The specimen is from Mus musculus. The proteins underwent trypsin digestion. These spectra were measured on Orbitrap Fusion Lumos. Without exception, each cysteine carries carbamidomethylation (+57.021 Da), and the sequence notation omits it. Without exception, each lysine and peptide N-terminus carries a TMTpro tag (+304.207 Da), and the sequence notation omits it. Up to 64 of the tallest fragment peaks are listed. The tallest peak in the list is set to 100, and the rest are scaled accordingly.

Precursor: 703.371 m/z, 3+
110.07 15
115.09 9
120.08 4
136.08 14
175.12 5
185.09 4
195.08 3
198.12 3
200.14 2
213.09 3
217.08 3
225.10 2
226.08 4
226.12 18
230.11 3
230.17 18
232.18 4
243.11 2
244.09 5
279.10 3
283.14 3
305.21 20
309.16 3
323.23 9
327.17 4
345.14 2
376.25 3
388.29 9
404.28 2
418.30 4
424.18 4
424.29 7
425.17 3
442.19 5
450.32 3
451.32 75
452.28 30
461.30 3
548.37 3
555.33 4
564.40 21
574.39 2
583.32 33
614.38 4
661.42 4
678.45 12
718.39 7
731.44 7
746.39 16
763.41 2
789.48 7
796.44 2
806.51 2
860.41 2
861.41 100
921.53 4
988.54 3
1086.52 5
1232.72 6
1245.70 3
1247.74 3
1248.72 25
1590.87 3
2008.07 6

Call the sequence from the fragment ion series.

For precursor m/z 703.371 and charge 3+: neutral mass 2107.091 Da.

Here is the y series, read from the C-terminus and starting from water plus a proton (19.018):
y1 451.32: +432.30 = K(+304.21)
y2 564.40: +113.08 = L/I
y3 678.45: +114.05 = N
y4 806.51: +128.06 = Q
y5 921.53: +115.02 = D
Subtracting the last y ion from MH+: 1186.57 = unidentified residues

b series, N-terminal residue first, counted from a proton (1.007):
b1 452.28: +451.27 = F with the terminal +304.21
b2 583.32: +131.04 = M
b3 746.39: +163.07 = Y
b4 861.41: +115.02 = D
b6 1086.52: +225.11 = possibly P + Q

b 1086.52 plus y 921.53 differs from the neutral mass plus two protons by 101.06 = T

Together the steps give FMYD(225.11 Da)TDQNLK, with each open stretch written as its mass. Mass does not tell L from I, so L stands for either.

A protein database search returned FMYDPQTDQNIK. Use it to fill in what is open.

PQ accounts for the 225.11 gap (calc. 225.111).
Its calculated mass is 2107.091 Da, and the precursor gives 2107.091.

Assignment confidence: high, 99%
Annotation: immonium F 120.08 | immonium Y 136.08 | int. DP-28 185.09 | int. PQ-28 198.12 | int. DP 213.09 | int. TD 217.08 | int. PQ 226.12 | int. QT 230.11 | int. QN 243.11 | int. DQ 244.09 | int. YD 279.10 | cleaved tag 305.21 | int. PQT-18 309.16 | int. PQT 327.17 | int. QTD 345.14 | a1 424.29 | int. DPQT 442.19 | y1 451.32 | b1 452.28 | a2 555.33 | y2 564.40 | b2 583.32 | y3-17 661.42 | y3 678.45 | a3 718.39 | b3 746.39 | y4-17 789.48 | y4 806.51 | b4 861.41 | y5 921.53 | b6 1086.52